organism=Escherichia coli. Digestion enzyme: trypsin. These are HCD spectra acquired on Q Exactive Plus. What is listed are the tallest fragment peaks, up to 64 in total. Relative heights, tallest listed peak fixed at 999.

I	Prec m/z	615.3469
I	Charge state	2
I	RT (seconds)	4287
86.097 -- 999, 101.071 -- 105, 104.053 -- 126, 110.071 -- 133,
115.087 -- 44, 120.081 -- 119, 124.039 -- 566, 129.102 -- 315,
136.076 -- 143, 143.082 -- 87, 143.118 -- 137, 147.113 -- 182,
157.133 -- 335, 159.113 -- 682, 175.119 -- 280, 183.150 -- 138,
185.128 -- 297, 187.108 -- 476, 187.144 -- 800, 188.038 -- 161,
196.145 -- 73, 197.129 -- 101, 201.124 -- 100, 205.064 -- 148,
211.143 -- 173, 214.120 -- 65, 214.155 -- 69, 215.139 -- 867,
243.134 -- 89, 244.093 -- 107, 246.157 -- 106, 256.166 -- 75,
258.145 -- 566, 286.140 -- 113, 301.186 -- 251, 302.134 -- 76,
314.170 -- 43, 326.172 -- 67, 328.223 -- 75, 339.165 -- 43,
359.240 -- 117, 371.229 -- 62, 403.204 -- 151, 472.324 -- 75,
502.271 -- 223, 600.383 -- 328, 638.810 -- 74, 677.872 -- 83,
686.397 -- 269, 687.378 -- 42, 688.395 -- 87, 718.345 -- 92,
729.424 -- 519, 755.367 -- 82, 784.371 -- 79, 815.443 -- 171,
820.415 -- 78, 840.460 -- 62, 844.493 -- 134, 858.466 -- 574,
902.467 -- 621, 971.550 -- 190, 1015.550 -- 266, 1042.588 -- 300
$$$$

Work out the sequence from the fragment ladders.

A neutral mass of 1228.679 Da follows from the precursor at m/z 615.3469 with charge 2+.

y series, C-terminal residue first, counted from water plus a proton (19.018):
y1 175.119: +156.101 = R
y3 403.204: +228.085 = maybe M + P, or N + N; order not shown
y4 502.271: +99.067 = V
y6 686.397: +184.126 = maybe A + L/I; order not shown
y7 815.443: +129.046 = E
y8 902.467: +87.024 = S
y9 1015.550: +113.083 = L/I
Gap from the last y ion to MH+: 214.14 = maybe L/I + T; order not shown

b series from the N-terminal end, starting value H+ (1.007):
b2 215.139: +214.132 = maybe L/I + T; order not shown
b3 328.223: +113.084 = L/I

These singly charged ions give only part of the sequence: [214.132]LSE[184.126]V[228.085]R. Each L may be isoleucine.

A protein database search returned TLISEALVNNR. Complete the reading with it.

- TL: calculated 214.132, observed 214.132
- AL: calculated 184.121, observed 184.126
- NN: calculated 228.086, observed 228.085
The peptide's calculated mass is 1228.678 Da.

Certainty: 0.98
Peak annotations: 175.119 y1; 403.204 y3; 502.271 y4; 686.397 y6; 815.443 y7; 902.467 y8; 1015.550 y9; 215.139 b2; 328.223 b3; 197.129 b2-H2O; 187.144 a2; 314.170 internal-EAL; 86.097 immonium L/I
Further peaks fit a co-eluting peptide: SVALEEGAILAR, charge 2, m/z 614.85; its peaks: 187.108 b2; 246.157 y2; 258.145 b3; 359.240 y3; 371.229 b4; 472.324 y4; 600.383 y6; 729.424 y7; 858.466 y8; 971.550 y9; 1042.588 y10